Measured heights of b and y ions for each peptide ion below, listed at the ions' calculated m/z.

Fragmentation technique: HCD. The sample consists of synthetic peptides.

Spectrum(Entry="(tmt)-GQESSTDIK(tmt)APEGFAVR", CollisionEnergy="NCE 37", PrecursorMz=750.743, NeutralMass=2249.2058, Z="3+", peaks=[
    (1619.895, 2, "y13"),
    (1431.816, 2, "y11"),
    (1316.789, 5, "y10"),
    (1203.705, 8, "y9"),
    (1038.554, 23, "b16^2+"),
    (989.020, 17, "b15^2+"),
    (982.518, 5, "y16^2+"),
    (953.502, 20, "b14^2+"),
    (934.432, 92, "b7"),
    (918.489, 5, "y15^2+"),
    (879.967, 19, "b13^2+"),
    (853.967, 12, "y14^2+"),
    (851.457, 19, "b12^2+"),
    (846.447, 34, "y8"),
    (819.405, 8, "b6"),
    (810.451, 5, "y13^2+"),
    (786.935, 2, "b11^2+"),
    (775.410, 56, "y7"),
    (766.935, 3, "y12^2+"),
    (738.409, 42, "b10^2+"),
    (718.357, 11, "b5"),
    (716.411, 6, "y11^2+"),
    (702.890, 52, "b9^2+"),
    (678.357, 5, "y6"),
    (658.898, 100, "y10^2+"),
    (631.325, 14, "b4"),
    (602.356, 14, "y9^2+"),
    (549.314, 47, "y5"),
    (544.293, 27, "b3"),
    (492.293, 5, "y4"),
    (415.250, 17, "b2"),
    (345.224, 6, "y3"),
    (287.192, 14, "b1"),
    (274.187, 6, "y2"),
    (175.119, 66, "y1")
])

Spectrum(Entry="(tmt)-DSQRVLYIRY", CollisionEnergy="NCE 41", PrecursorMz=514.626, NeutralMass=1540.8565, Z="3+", peaks=[
    (1091.605, 6, "b7"),
    (928.541, 9, "b6"),
    (826.482, 49, "y6"),
    (727.414, 81, "y5"),
    (614.330, 71, "y4"),
    (602.848, 21, "b8^2+"),
    (599.341, 36, "y9^2+"),
    (560.288, 51, "b3"),
    (555.825, 7, "y8^2+"),
    (546.306, 100, "b7^2+"),
    (464.774, 68, "b6^2+"),
    (451.266, 85, "y3"),
    (432.229, 52, "b2"),
    (408.232, 30, "b5^2+"),
    (358.698, 54, "b4^2+"),
    (345.197, 81, "b1"),
    (338.182, 13, "y2"),
    (182.081, 13, "y1")
])

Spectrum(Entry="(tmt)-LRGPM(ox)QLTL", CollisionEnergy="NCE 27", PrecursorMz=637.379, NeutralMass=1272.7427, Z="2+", peaks=[
    (1041.608, 4, "b7"),
    (928.524, 2, "b6"),
    (775.402, 2, "y7"),
    (571.831, 100, "b8^2+"),
    (556.377, 5, "b3"),
    (521.307, 66, "b7^2+"),
    (499.355, 11, "b2"),
    (464.765, 15, "b6^2+"),
    (400.736, 7, "b5^2+"),
    (346.234, 3, "y3"),
    (343.254, 6, "b1"),
    (233.150, 27, "y2"),
    (132.102, 3, "y1")
])

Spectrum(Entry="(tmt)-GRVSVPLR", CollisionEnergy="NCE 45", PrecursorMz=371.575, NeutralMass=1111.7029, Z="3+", peaks=[
    (670.425, 5, "y6"),
    (629.393, 5, "b4"),
    (571.356, 15, "y5"),
    (484.324, 4, "y4"),
    (443.293, 2, "b2"),
    (385.256, 31, "y3"),
    (364.734, 3, "b5^2+"),
    (315.200, 29, "b4^2+"),
    (288.203, 14, "y2"),
    (287.192, 13, "b1"),
    (271.684, 4, "b3^2+"),
    (222.150, 28, "b2^2+"),
    (193.132, 3, "y3^2+"),
    (175.119, 100, "y1")
])

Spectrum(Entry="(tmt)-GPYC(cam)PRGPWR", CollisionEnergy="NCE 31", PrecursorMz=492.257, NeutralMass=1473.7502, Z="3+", peaks=[
    (707.338, 38, "b4"),
    (650.827, 79, "b9^2+"),
    (594.790, 16, "y9^2+"),
    (557.787, 9, "b8^2+"),
    (547.308, 100, "b3"),
    (515.273, 43, "y4"),
    (509.261, 23, "b7^2+"),
    (480.750, 24, "b6^2+"),
    (458.251, 6, "y3"),
    (384.717, 12, "y6^2+"),
    (384.244, 14, "b2"),
    (287.192, 29, "b1"),
    (229.629, 5, "y3^2+"),
    (175.119, 96, "y1")
])

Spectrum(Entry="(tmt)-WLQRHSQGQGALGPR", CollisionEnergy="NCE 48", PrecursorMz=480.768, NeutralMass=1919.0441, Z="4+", peaks=[
    (813.493, 6, "b4"),
    (755.416, 3, "y8"),
    (704.376, 2, "b10^2+"),
    (675.865, 6, "b9^2+"),
    (657.392, 17, "b3"),
    (611.836, 13, "b8^2+"),
    (583.325, 15, "b7^2+"),
    (570.336, 42, "y6"),
    (529.334, 30, "b2"),
    (519.296, 20, "b6^2+"),
    (513.314, 15, "y5"),
    (502.275, 5, "y14^3+"),
    (475.780, 20, "b5^2+"),
    (442.277, 71, "y4"),
    (416.250, 48, "b1"),
    (408.226, 8, "b8^3+"),
    (407.250, 46, "b4^2+"),
    (346.533, 9, "b6^3+"),
    (329.193, 100, "y3"),
    (317.522, 5, "b5^3+"),
    (272.172, 25, "y2"),
    (175.119, 67, "y1"),
    (136.589, 3, "y2^2+")
])

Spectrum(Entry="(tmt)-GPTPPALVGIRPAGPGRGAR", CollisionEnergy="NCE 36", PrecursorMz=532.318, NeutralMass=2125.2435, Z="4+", peaks=[
    (1019.609, 1, "b9"),
    (962.587, 1, "b8"),
    (920.537, 2, "y19^2+"),
    (872.010, 6, "y18^2+"),
    (863.519, 15, "b7"),
    (838.464, 4, "y9"),
    (821.487, 43, "y17^2+"),
    (772.960, 52, "y16^2+"),
    (757.456, 3, "b14^2+"),
    (750.435, 34, "b6"),
    (728.945, 1, "b13^2+"),
    (724.434, 19, "y15^2+"),
    (688.915, 15, "y14^2+"),
    (670.374, 1, "y7"),
    (651.385, 6, "b19^3+"),
    (644.901, 3, "b11^2+"),
    (632.373, 23, "y13^2+"),
    (627.706, 1, "b18^3+"),
    (614.027, 4, "y19^3+"),
    (608.698, 3, "b17^3+"),
    (582.839, 23, "y12^2+"),
    (582.345, 2, "b4"),
    (581.676, 2, "y18^3+"),
    (554.328, 8, "y11^2+"),
    (547.994, 58, "y17^3+"),
    (515.643, 21, "y16^3+"),
    (497.786, 1, "y10^2+"),
    (485.292, 100, "b3"),
    (483.292, 1, "y15^3+"),
    (459.613, 7, "y14^3+"),
    (421.918, 7, "y13^3+"),
    (419.736, 14, "y9^2+"),
    (388.895, 3, "y12^3+"),
    (384.244, 2, "b2"),
    (335.691, 1, "y7^2+"),
    (307.180, 2, "y6^2+"),
    (303.178, 6, "y3"),
    (287.192, 21, "b1"),
    (175.119, 9, "y1")
])

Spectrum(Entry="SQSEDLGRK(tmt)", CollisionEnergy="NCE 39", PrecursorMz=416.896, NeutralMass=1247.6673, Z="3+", peaks=[
    (517.296, 100, "y7^2+"),
    (473.780, 13, "y6^2+"),
    (409.258, 26, "y5^2+"),
    (376.276, 26, "y1"),
    (351.745, 87, "y4^2+"),
    (295.203, 11, "y3^2+"),
    (216.098, 14, "b2")
])

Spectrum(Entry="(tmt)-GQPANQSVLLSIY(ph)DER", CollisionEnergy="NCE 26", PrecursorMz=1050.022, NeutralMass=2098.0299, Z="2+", peaks=[
    (1795.883, 25, "b14"),
    (1684.794, 28, "y14"),
    (1516.704, 6, "y12"),
    (1437.826, 5, "b12"),
    (1324.742, 7, "b11"),
    (1274.603, 14, "y10"),
    (1237.710, 33, "b10"),
    (1187.571, 6, "y9"),
    (1124.626, 25, "b9"),
    (1088.502, 26, "y8"),
    (1011.542, 33, "b8"),
    (975.418, 18, "y7"),
    (912.474, 8, "b7"),
    (862.334, 39, "y6"),
    (842.901, 7, "y14^2+"),
    (825.442, 13, "b6"),
    (775.302, 6, "y5"),
    (697.383, 12, "b5"),
    (662.218, 18, "y4"),
    (583.340, 13, "b4"),
    (419.188, 4, "y3"),
    (415.250, 75, "b2"),
    (304.162, 100, "y2"),
    (287.192, 8, "b1"),
    (175.119, 27, "y1")
])

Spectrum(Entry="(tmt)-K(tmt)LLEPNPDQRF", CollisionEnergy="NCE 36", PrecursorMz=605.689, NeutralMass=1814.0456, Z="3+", peaks=[
    (1228.632, 6, "y10"),
    (1153.734, 6, "b6"),
    (1115.548, 9, "y9"),
    (1002.464, 13, "y8"),
    (942.639, 26, "b4"),
    (873.421, 60, "y7"),
    (813.596, 10, "b3"),
    (776.369, 6, "y6"),
    (747.440, 3, "b9^2+"),
    (700.512, 8, "b2"),
    (683.411, 78, "b8^2+"),
    (662.326, 23, "y5"),
    (625.897, 3, "b7^2+"),
    (587.428, 9, "b1"),
    (577.371, 41, "b6^2+"),
    (565.273, 3, "y4"),
    (520.349, 12, "b5^2+"),
    (471.823, 77, "b4^2+"),
    (450.246, 100, "y3"),
    (437.214, 3, "y7^2+"),
    (407.302, 39, "b3^2+"),
    (350.760, 24, "b2^2+"),
    (322.187, 4, "y2"),
    (294.218, 16, "b1^2+"),
    (166.086, 4, "y1")
])

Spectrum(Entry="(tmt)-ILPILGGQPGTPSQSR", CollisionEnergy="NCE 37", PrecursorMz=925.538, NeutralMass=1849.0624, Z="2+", peaks=[
    (1507.823, 18, "y15"),
    (1394.739, 64, "y14"),
    (1297.686, 5, "y13"),
    (1276.783, 2, "b11"),
    (1184.602, 15, "y12"),
    (1071.518, 23, "y11"),
    (1021.661, 9, "b8"),
    (1014.496, 6, "y10"),
    (957.475, 2, "y9"),
    (893.602, 3, "b7"),
    (836.581, 3, "b6"),
    (829.416, 26, "y8"),
    (779.559, 9, "b5"),
    (754.415, 1, "y15^2+"),
    (732.363, 2, "y7"),
    (697.873, 1, "y14^2+"),
    (675.342, 2, "y6"),
    (666.475, 16, "b4"),
    (574.294, 14, "y5"),
    (553.391, 6, "b3"),
    (456.338, 76, "b2"),
    (390.210, 2, "y3"),
    (343.254, 100, "b1"),
    (262.151, 2, "y2"),
    (175.119, 8, "y1")
])